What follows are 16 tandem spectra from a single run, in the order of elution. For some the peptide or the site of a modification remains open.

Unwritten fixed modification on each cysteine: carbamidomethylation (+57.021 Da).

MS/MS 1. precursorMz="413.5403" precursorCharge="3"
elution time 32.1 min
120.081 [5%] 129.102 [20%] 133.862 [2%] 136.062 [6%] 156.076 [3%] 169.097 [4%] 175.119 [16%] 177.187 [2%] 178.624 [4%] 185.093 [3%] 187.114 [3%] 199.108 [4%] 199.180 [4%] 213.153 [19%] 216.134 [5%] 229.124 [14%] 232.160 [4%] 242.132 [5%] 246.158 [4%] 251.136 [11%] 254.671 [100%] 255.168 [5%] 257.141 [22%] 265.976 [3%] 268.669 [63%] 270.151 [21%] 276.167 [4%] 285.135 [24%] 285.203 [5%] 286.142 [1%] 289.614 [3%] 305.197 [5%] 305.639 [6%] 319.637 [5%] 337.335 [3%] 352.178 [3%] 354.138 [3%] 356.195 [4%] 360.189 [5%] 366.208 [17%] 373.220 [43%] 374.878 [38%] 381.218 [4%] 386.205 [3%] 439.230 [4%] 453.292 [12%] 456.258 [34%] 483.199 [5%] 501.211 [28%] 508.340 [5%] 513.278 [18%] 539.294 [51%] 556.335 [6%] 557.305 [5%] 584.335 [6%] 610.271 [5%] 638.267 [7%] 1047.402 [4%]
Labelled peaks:
mz,ion
175.119,y1
276.167,y2
373.220,y3
187.114,y3^2+
285.203,b2
453.292,b4
584.335,b5
356.195,y3-NH3
456.258,y4-H3PO4
557.305,y5-H3PO4
556.335,a5
Rank 1: RKPAMTT(ph)PTR 0.95; else RKPAMT(ph)TPTR 0.05
Too few site-determining ions to place the modification firmly.
Chemical formula: C48H88N17O17PS
Precursor neutral mass: 1237.599 Da

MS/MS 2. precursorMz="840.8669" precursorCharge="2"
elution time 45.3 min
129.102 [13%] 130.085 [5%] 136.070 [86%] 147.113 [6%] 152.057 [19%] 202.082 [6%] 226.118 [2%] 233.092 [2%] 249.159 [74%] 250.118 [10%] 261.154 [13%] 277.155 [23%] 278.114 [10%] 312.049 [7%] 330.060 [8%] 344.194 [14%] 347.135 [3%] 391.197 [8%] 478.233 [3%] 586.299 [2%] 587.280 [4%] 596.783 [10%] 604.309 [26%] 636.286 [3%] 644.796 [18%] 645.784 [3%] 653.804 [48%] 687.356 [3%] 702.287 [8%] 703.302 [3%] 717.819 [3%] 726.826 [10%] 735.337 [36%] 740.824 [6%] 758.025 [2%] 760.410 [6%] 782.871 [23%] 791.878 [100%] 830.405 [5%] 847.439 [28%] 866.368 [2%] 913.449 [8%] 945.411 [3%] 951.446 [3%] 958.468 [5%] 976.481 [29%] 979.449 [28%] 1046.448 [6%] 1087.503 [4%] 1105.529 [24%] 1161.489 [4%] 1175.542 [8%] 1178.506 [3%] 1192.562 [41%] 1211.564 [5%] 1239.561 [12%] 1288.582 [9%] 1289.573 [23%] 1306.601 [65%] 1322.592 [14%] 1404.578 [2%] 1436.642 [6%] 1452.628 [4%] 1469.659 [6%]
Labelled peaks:
mz,ion
147.113,y1
261.154,y2
702.287,y5
945.411,y7
1404.578,y11
277.155,b2
391.197,b3
478.233,b4
979.449,b8
1239.561,b10
129.102,y1-H2O
130.085,y1-NH3
344.194,y3-H3PO4
604.309,y5-H3PO4
760.410,y6-H3PO4
847.439,y7-H3PO4
976.481,y8-H3PO4
1105.529,y9-H3PO4
1192.562,y10-H3PO4
596.783,y10-H3PO4^2+
1306.601,y11-H3PO4
653.804,y11-H3PO4^2+
1469.659,y12-H3PO4
735.337,y12-H3PO4^2+
1322.592,b11-H3PO4
1436.642,b12-H3PO4
249.159,a2
951.446,a8
1211.564,a10
791.878,parent-H3PO4^2+
202.082,int NS
250.118,int YN-CO
278.114,int YN
Rank 1: LYNSEESRPYT(ph)NK 0.99
Chemical formula: C69H106N19O28P
Precursor neutral mass: 1679.719 Da

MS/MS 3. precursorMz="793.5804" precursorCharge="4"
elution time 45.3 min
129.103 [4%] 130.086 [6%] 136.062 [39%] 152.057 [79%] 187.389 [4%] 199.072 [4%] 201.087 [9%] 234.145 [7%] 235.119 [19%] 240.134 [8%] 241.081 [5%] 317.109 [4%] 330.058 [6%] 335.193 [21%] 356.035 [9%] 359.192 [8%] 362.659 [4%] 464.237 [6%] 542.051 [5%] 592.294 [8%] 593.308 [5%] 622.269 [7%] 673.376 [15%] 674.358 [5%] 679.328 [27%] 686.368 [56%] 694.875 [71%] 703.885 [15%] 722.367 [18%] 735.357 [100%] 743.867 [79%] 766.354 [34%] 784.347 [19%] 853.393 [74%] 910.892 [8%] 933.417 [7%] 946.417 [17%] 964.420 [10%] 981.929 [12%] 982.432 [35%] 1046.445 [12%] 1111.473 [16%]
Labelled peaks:
mz,ion
234.145,y2
335.193,y3
464.237,y4
592.294,y5
679.328,y6
766.354,y7
853.393,y8
982.432,y9
1111.473,y10
359.192,b4
593.308,b6
129.103,y1-H2O
130.086,y1-NH3
964.420,y9-H2O
240.134,b3-H2O
910.892,b18-H3PO4^2+
946.417,b19-H3PO4^2+
981.929,b20-H3PO4^2+
Rank 1: GSLTPHPAACDKDGQT(ph)DSAAEESSSQETSK 0.45; else GSLTPHPAACDKDGQTDS(ph)AAEESSSQETSK 0.35; else GSLT(ph)PHPAACDKDGQTDSAAEESSSQETSK 0.05
Too few site-determining ions to place the modification firmly.
Precursor neutral mass: 3170.292 Da

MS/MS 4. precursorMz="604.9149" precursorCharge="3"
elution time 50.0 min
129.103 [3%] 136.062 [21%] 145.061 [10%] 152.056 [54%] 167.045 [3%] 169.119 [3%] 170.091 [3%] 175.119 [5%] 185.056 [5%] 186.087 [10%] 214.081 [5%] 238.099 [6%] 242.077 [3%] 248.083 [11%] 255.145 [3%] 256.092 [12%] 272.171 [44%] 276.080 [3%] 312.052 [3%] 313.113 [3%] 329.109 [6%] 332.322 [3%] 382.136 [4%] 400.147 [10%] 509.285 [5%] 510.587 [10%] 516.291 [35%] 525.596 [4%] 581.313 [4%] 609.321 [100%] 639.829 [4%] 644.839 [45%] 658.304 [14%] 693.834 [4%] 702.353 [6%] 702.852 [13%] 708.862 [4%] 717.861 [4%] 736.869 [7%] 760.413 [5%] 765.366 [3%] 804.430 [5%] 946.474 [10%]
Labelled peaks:
mz,ion
175.119,y1
272.171,y2
658.304,y12^2+
693.834,y13^2+
145.061,b2
255.145,y2-NH3
509.285,y5-H3PO4
804.430,y8-H3PO4
516.291,y10-H3PO4^2+
609.321,y12-H3PO4^2+
644.839,y13-H3PO4^2+
702.353,y14-H3PO4^2+
214.081,b3-H3PO4
329.109,b4-H3PO4
400.147,b5-H3PO4
Rank 1: SGS(ph)DAGEARPPTPAS(ph)PR 0.80; else S(ph)GSDAGEARPPTPAS(ph)PR 0.10; else SGS(ph)DAGEARPPT(ph)PASPR 0.05
Too few site-determining ions to place the modification firmly.
Precursor neutral mass: 1811.723 Da

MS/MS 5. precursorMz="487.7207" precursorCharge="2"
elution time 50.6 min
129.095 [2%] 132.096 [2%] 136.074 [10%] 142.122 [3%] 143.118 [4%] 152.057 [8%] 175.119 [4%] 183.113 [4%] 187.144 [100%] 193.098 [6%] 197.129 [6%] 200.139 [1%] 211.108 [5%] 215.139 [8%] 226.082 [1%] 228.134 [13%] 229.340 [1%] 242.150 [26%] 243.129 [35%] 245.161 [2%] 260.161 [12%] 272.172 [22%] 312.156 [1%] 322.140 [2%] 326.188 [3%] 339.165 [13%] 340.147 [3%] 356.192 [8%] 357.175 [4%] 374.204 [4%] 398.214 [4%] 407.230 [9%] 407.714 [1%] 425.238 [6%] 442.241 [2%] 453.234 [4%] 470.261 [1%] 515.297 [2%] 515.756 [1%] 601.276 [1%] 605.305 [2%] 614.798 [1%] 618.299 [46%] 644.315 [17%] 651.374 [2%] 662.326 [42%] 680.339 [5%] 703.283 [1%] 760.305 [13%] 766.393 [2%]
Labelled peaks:
mz,ion
175.119,y1
272.172,y2
760.305,y6
215.139,b2
442.241,y4-H3PO4
662.326,y6-H3PO4
197.129,b2-H2O
187.144,a2
322.140,int GYT
136.074,immonium Y
Rank 1: TIGYTS(ph)PR 0.80; else TIGYT(ph)SPR 0.15
Too few site-determining ions to place the modification firmly.
Precursor neutral mass: 973.427 Da

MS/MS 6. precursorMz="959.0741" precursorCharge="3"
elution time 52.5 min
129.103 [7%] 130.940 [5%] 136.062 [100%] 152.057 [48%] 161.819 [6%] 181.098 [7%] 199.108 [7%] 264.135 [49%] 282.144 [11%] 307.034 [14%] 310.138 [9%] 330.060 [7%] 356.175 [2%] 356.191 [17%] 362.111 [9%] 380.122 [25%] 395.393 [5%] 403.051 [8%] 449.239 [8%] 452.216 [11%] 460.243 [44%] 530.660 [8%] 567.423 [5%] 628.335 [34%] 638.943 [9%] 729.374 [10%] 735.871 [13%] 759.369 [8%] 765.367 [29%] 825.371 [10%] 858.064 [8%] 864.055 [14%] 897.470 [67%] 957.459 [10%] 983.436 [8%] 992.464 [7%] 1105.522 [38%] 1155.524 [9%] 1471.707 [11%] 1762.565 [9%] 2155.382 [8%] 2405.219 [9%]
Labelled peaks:
mz,ion
460.243,y4
628.335,y6
729.374,y7
897.470,y9
449.239,y9^2+
735.871,y14^2+
129.103,y1-H2O
356.191,y7-H2O^2+
1105.522,y22-H3PO4^2+
Rank 1: TS(ph)PTTPEASATNS(ph)PCTSKPATPAPSEK 0.35; else TSPTT(ph)PEASATNS(ph)PCTSKPATPAPSEK 0.20; else TS(ph)PTTPEAS(ph)ATNSPCTSKPATPAPSEK 0.10; else T(ph)SPTTPEASATNS(ph)PCTSKPATPAPSEK 0.05
Too few site-determining ions to place the modification firmly.
Precursor neutral mass: 2874.200 Da

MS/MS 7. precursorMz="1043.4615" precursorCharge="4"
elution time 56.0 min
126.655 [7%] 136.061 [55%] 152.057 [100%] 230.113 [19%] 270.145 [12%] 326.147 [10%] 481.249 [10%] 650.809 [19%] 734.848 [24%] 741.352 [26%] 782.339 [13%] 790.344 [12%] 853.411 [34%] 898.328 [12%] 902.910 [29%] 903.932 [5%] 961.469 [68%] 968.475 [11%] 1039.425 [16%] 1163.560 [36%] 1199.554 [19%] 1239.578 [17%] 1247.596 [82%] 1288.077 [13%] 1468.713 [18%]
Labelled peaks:
mz,ion
961.469,y9
1163.560,y11
650.809,y12^2+
1468.713,y14
230.113,b2
898.328,b7
790.344,b13^2+
853.411,y17-H3PO4^2+
903.932,y18-H3PO4^2+
1247.596,y25-H3PO4^2+
1288.077,y25-NH3^2+
741.352,b13-H3PO4^2+
270.145,int PAT
Rank 1: TQS(ph)EESRPQSLQQPATSTTETPAS(ph)PAHTTPQTQSTSGR 0.35; else TQSEES(ph)RPQSLQQPATSTTETPAS(ph)PAHTTPQTQSTSGR 0.25; else TQSEESRPQS(ph)LQQPATSTTETPAS(ph)PAHTTPQTQSTSGR 0.10; else TQS(ph)EESRPQSLQQPATSTTET(ph)PASPAHTTPQTQSTSGR 0.05
Too few site-determining ions to place the modification firmly.
Precursor neutral mass: 4169.817 Da

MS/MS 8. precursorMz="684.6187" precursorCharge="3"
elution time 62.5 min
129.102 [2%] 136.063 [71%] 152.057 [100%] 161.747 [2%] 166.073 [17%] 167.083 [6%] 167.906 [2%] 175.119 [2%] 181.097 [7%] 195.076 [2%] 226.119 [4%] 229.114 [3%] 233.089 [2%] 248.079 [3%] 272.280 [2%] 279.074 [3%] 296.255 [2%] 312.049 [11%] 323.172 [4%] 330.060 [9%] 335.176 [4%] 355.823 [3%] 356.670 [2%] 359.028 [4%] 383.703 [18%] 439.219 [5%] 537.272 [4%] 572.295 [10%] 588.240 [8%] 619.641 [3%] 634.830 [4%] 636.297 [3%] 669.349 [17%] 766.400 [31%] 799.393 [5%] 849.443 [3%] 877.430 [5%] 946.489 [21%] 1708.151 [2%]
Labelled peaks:
mz,ion
175.119,y1
572.295,y4
669.349,y5
335.176,y5^2+
766.400,y6
383.703,y6^2+
849.443,y7-H3PO4
946.489,y8-H3PO4
634.830,y11-H3PO4^2+
233.089,b2-H3PO4
588.240,b6-H3PO4
323.172,int PPQ
Rank 1: YS(ph)PSNGPPQPT(ph)PPPHYR 0.90; else YSPS(ph)NGPPQPT(ph)PPPHYR 0.05
Too few site-determining ions to place the modification firmly.
Chemical formula: C86H124N24O31P2
Precursor neutral mass: 2050.834 Da

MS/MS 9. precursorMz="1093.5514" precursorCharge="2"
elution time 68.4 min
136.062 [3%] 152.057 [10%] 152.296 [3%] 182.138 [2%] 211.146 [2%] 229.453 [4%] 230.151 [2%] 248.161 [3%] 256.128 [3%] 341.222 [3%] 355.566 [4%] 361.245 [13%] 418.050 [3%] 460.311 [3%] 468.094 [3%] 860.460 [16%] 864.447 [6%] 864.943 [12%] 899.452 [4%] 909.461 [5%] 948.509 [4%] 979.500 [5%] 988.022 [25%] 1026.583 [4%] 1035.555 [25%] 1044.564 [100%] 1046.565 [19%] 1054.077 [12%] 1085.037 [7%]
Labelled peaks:
mz,ion
248.161,y2
361.245,y3
460.311,y4
909.461,y17^2+
211.146,b2
230.151,y2-H2O
860.460,y17-H3PO4^2+
988.022,y20-H3PO4^2+
1046.565,b12-H3PO4
864.447,b18-H3PO4^2+
1044.564,parent-H3PO4^2+
1085.037,parent-NH3^2+
256.128,int PGT
341.222,int QVL
864.943,b18-H3PO4^2+ iso1
Rank 1: IPGTPGAGGRLS(ph)PENNQVLTK 0.90
Chemical formula: C90H153N28O33P
Precursor neutral mass: 2185.088 Da

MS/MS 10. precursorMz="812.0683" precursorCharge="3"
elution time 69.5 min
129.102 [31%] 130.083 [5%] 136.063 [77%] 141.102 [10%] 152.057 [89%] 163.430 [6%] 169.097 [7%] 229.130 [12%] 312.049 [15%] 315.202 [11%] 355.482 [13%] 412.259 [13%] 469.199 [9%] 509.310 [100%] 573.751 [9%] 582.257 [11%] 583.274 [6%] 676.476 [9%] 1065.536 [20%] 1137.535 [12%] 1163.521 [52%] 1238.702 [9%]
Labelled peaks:
mz,ion
315.202,y3
412.259,y4
509.310,y5
1163.521,y11
582.257,y11^2+
129.102,y1-H2O
1065.536,y11-H3PO4
573.751,y11-NH3^2+
141.102,int PA-CO
169.097,int PA
Rank 1: LKSPVLSNTTTEPASTMS(ph)PPPAK 0.40; else LKSPVLSNTTTEPAS(ph)TMSPPPAK 0.10; else LKSPVLSNTTTEPAST(ph)MSPPPAK 0.05
Too few site-determining ions to place the modification firmly.
Precursor neutral mass: 2433.183 Da

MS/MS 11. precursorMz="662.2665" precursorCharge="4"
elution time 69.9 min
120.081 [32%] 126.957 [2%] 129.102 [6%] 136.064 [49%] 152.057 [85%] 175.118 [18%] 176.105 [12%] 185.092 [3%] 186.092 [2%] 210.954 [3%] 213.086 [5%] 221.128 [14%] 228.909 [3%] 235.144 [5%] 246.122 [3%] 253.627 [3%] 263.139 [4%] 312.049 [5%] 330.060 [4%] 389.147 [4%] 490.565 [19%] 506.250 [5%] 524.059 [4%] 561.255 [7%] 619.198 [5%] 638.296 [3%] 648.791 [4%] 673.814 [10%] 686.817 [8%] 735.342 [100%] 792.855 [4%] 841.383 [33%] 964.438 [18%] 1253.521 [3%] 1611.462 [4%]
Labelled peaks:
mz,ion
175.118,y1
964.438,y8
686.817,y11^2+
735.342,y12^2+
490.565,y12^3+
792.855,y13^2+
841.383,y14^2+
561.255,y14^3+
221.128,a2
185.092,int DP-CO
213.086,int DP
506.250,int DPHR
120.081,immonium F
Rank 1: FTGS(ph)FDDDPDPHRDPYGEEVDR 0.45; else FT(ph)GSFDDDPDPHRDPYGEEVDR 0.45
Too few site-determining ions to place the modification firmly.
Precursor neutral mass: 2645.037 Da

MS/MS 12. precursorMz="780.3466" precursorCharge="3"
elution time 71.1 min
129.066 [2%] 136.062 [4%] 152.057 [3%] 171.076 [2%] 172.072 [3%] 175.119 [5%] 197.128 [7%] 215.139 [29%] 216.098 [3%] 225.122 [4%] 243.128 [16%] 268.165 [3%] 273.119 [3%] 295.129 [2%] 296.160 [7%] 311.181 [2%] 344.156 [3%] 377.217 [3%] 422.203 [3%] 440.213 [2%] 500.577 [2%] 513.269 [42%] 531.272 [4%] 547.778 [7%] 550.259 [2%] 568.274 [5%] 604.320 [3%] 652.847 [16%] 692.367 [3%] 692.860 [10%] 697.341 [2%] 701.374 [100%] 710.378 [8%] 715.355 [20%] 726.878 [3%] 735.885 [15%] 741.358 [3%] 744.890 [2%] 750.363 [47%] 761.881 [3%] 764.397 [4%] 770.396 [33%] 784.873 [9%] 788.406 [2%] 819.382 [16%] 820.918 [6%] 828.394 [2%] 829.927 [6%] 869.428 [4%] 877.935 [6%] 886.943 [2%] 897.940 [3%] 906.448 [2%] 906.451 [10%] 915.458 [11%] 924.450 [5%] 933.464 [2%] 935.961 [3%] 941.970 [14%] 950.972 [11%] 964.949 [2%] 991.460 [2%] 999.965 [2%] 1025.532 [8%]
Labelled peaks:
mz,ion
175.119,y1
531.272,y4
715.355,y6
1025.532,y9
513.269,y9^2+
750.363,y13^2+
697.341,y6-H2O
547.778,y10-H3PO4^2+
604.320,y11-H3PO4^2+
652.847,y12-H3PO4^2+
701.374,y13-H3PO4^2+
741.358,y13-H2O^2+
784.873,y14-H3PO4^2+
828.394,y15-H3PO4^2+
999.965,y19-H3PO4^2+
225.122,b2-H2O
296.160,b3-H2O
568.274,b6-H2O
215.139,a2
129.066,int AG
172.072,int GN
216.098,int NT
273.119,int GNT
311.181,int PGR
344.156,int AGNT
Rank 1: ELAGNTSS(ph)PPLS(ph)PGRPSPMQR 0.85; else ELAGNT(ph)SSPPLS(ph)PGRPSPMQR 0.10; else ELAGNTS(ph)SPPLS(ph)PGRPSPMQR 0.05
Too few site-determining ions to place the modification firmly.
Chemical formula: C91H153N29O37P2S
Precursor neutral mass: 2338.018 Da

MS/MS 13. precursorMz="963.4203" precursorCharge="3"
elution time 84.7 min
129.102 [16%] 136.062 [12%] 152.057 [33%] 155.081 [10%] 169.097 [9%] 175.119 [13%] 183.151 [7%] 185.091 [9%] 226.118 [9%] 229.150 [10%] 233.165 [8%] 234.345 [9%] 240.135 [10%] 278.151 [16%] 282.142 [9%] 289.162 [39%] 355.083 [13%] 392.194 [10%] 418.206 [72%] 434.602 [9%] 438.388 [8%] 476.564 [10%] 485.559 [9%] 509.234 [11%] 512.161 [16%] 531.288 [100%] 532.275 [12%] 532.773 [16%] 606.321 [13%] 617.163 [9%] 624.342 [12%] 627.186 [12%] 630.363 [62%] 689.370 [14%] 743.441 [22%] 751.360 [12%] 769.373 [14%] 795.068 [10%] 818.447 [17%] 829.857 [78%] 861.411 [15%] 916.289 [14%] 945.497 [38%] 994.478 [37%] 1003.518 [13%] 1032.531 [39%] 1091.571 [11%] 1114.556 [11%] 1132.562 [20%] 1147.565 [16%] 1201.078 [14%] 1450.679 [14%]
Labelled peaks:
mz,ion
175.119,y1
289.162,y2
418.206,y3
531.288,y4
630.363,y5
743.441,y6
945.497,y8
1032.531,y9
1147.565,y10
1003.518,b12
1132.562,b13
829.857,y15-H3PO4^2+
606.321,b7-H2O
1114.556,b13-H2O
155.081,int GP
169.097,int PA
185.091,int PS
226.118,int AGP
Rank 1: LTGPPSAGPGPAEPDS(ph)DDDSSDLVIENR 0.90
Chemical formula: C116H183N32O52P
Precursor neutral mass: 2887.239 Da

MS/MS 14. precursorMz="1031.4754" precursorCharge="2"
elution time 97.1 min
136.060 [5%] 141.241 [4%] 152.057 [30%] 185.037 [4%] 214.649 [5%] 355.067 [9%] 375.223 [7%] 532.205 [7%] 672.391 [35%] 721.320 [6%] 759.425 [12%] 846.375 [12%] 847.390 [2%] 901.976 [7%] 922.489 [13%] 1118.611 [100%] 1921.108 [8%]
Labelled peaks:
mz,ion
375.223,y3
672.391,y6
759.425,y7
922.489,y8
1118.611,y10
532.205,b5-H3PO4
Rank 1: S(ph)LSM(ox)DSQVPVYSPSIDLK 0.45; else SLS(ph)M(ox)DSQVPVYSPSIDLK 0.30; else SLSM(ox)DS(ph)QVPVYSPSIDLK 0.15
Too few site-determining ions to place the modification firmly.
Precursor neutral mass: 2060.936 Da

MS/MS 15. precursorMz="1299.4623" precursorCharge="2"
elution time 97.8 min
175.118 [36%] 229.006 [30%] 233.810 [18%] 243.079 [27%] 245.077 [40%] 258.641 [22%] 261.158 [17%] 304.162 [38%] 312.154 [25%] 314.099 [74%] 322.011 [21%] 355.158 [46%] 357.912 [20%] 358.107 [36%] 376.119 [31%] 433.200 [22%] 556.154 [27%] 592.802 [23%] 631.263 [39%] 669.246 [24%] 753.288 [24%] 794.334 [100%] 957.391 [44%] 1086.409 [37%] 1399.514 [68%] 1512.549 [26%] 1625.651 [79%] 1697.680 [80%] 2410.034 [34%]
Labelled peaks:
mz,ion
175.118,y1
304.162,y2
433.200,y3
376.119,b3
631.263,y5-H3PO4
794.334,y6-H3PO4
957.391,y7-H3PO4
243.079,b2-H2O
358.107,b3-H2O
Rank 1: EMDESLANLS(ph)EDEYYS(ph)EEER 0.80; else EMDES(ph)LANLSEDEYYS(ph)EEER 0.10
Too few site-determining ions to place the modification firmly.
Precursor neutral mass: 2596.910 Da

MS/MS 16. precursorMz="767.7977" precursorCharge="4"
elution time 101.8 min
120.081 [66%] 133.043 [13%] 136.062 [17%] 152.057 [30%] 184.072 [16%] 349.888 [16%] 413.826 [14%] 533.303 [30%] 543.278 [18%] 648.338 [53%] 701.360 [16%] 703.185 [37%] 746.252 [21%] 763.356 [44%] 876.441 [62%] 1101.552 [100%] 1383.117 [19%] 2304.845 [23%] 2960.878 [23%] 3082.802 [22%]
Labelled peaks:
mz,ion
533.303,y5
763.356,y7
876.441,y8
1101.552,y10
703.185,b11^2+
746.252,b13-H3PO4^2+
120.081,immonium F
133.043,immonium C(cam)
Rank 1: AMDNHS(ph)DS(ph)EEELAAFCPQLDDSTVAR 0.90
Chemical formula: C118H184N34O54P2S2
Precursor neutral mass: 3067.162 Da

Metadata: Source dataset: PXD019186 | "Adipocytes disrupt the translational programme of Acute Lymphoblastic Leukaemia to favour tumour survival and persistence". The sample derives from Homo sapiens. Nalm-6 cells isolated from co-culture, lysed in urea buffer, reduced, alkylated and trypsin digested; desalted on Oasis HLB, phosphopeptides enriched with TiO2; nanoLC (EASY-Spray C18) Q Exactive Plus, data-dependent top-15 HCD. The sample: strain: Nalm-6; material: leukaemia cells isolated from co-culture; health: acute lymphoblastic leukaemia; medium: RPMI 1640 with 10% FBS; extract: phosphopeptides (TiO2 enrichment). Proteins were proteolysed with trypsin.